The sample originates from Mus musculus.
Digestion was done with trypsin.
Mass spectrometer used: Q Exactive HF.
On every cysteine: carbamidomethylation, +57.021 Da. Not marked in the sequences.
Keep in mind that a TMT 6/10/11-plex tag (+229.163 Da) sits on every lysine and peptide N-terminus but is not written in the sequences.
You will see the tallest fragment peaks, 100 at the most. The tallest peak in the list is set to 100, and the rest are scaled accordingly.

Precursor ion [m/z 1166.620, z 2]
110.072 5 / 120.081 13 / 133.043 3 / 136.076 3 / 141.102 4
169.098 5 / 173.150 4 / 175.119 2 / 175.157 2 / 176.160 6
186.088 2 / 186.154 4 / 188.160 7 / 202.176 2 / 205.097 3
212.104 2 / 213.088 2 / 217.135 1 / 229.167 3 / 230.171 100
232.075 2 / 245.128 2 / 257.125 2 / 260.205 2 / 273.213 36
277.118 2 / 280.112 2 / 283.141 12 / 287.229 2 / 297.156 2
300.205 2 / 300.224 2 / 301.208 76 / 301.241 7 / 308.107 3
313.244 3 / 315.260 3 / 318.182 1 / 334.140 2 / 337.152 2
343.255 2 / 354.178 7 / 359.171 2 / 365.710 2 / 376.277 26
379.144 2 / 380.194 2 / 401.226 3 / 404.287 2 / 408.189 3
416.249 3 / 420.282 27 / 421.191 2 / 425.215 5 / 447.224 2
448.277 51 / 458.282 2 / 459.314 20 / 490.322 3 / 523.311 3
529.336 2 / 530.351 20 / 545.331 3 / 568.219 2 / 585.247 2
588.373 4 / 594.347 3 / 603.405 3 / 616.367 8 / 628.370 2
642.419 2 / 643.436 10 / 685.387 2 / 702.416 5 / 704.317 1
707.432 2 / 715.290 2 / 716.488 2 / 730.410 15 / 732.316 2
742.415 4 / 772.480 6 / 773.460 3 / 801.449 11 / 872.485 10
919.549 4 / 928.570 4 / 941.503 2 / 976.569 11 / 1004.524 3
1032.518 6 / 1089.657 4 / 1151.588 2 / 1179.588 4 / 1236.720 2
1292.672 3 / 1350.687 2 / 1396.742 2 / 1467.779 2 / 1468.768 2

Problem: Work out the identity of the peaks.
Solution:
m/z 376.277: y1 +K
m/z 523.311: y2 +M(ox)
m/z 594.347: y3 +A
m/z 707.432: y4 +I
m/z 301.208: b1 +A
m/z 448.277: b2 +F
m/z 545.331: b3 +P
m/z 616.367: b4 +A
m/z 730.410: b5 +N
m/z 801.449: b6 +A
m/z 872.485: b7 +A
m/z 1032.518: b8 +C
m/z 1179.588: b9 +F
m/z 1292.672: b10 +L
m/z 459.314: y2-CH4SO
m/z 530.351: y3-CH4SO
m/z 643.436: y4-CH4SO
m/z 772.480: y5-CH4SO
m/z 919.549: y6-CH4SO
m/z 976.569: y7-CH4SO
m/z 1089.657: y8-CH4SO
m/z 1236.720: y9-CH4SO
m/z 273.213: a1
m/z 420.282: a2
m/z 588.373: a4
m/z 702.416: a5
m/z 1004.524: a8
m/z 1151.588: a9
m/z 141.102: int(PA-CO)
m/z 169.098: int(PA)
m/z 186.088: int(AN)
m/z 205.097: int(GF)
m/z 217.135: int(FP-CO)
m/z 232.075: int(AC)
m/z 245.128: int(FP)
m/z 257.125: int(ANA)
m/z 277.118: int(FE)
m/z 280.112: int(CF-CO)
m/z 283.141: int(PAN)
m/z 308.107: int(CF)
m/z 318.182: int(FLG)
m/z 334.140: int(GFE)
m/z 354.178: int(PANA)
m/z 379.144: int(ACF)
m/z 421.191: int(CFL)
m/z 425.215: int(PANAA)
m/z 447.224: int(LGFE)
m/z 585.247: int(PANAAC)
m/z 120.081: imm F
m/z 133.043: imm C(cam)
m/z 230.171: cleaved tag

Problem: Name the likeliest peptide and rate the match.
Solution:
- AFPANAACFLGFEIAM(ox)K [99%]

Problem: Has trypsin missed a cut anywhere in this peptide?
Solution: Zero missed sites.

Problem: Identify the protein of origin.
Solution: Mitochondrial carnitine/acylcarnitine carrier protein (Slc25a20, Q9Z2Z6), residues 276 to 292.

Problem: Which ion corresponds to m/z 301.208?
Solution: Identity of m/z 301.208: b1 - the first residue (A), charge 1+.